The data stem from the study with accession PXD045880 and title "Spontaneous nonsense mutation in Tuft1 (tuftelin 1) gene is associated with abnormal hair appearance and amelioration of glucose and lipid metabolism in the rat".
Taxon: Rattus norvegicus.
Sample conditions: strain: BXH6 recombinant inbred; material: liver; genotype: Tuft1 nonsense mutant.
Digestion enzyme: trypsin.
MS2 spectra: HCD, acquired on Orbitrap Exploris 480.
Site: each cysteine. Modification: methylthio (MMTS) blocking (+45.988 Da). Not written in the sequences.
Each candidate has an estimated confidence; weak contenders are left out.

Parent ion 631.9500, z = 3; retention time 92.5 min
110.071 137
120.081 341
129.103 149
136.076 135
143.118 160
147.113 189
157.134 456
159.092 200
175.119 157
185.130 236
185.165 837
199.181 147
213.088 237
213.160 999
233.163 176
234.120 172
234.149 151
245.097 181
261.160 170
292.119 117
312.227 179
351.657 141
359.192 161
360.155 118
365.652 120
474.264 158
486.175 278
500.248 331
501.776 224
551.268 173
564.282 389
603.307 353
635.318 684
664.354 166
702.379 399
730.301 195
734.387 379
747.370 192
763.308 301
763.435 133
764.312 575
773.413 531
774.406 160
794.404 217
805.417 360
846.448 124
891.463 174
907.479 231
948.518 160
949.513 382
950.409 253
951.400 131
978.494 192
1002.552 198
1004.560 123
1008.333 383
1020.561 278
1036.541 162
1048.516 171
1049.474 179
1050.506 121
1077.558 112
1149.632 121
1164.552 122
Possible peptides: {"HSM[Oxidation]NPFCEIAVEEAVR": "99%"}
Molecular formula: C79H124N22O26S3
Calculated monoisotopic mass: 1892.8219 Da
Error: +3.3 ppm
Share of listed intensity explained: 21%
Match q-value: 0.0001
Taxon: Rattus norvegicus
Precursor neutral mass: 1892.828 Da
Peak annotations:
110.071 137 imm(H)
120.081 341 imm(F)
129.103 149 ?
136.076 135 ?
143.118 160 ?
147.113 189 ?
157.134 456 ?
159.092 200 ?
175.119 157 y1
185.130 236 ?
185.165 837 ?
199.181 147 ?
213.088 237 ?
213.160 999 ?
233.163 176 ?
234.120 172 ?
234.149 151 ?
245.097 181 ?
261.160 170 ?
292.119 117 b5++
312.227 179 ?
351.657 141 ?
359.192 161 ?
360.155 118 ?
365.652 120 b6++
474.264 158 y4
486.175 278 b4
500.248 331 ?
501.776 224 ?
551.268 173 ?
564.282 389 ?
603.307 353 y5
635.318 684 ?
664.354 166 ?
702.379 399 y6
730.301 195 b6
734.387 379 ?
747.370 192 ?
763.308 301 ?
763.435 133 ?
764.312 575 ?
773.413 531 y7
774.406 160 ?
794.404 217 ?
805.417 360 ?
846.448 124 ?
891.463 174 ?
907.479 231 ?
948.518 160 ?
949.513 382 ?
950.409 253 ?
951.400 131 ?
978.494 192 ?
1002.552 198 ?
1004.560 123 ?
1008.333 383 b8
1020.561 278 ?
1036.541 162 ?
1048.516 171 ?
1049.474 179 ?
1050.506 121 ?
1077.558 112 ?
1149.632 121 ?
1164.552 122 y10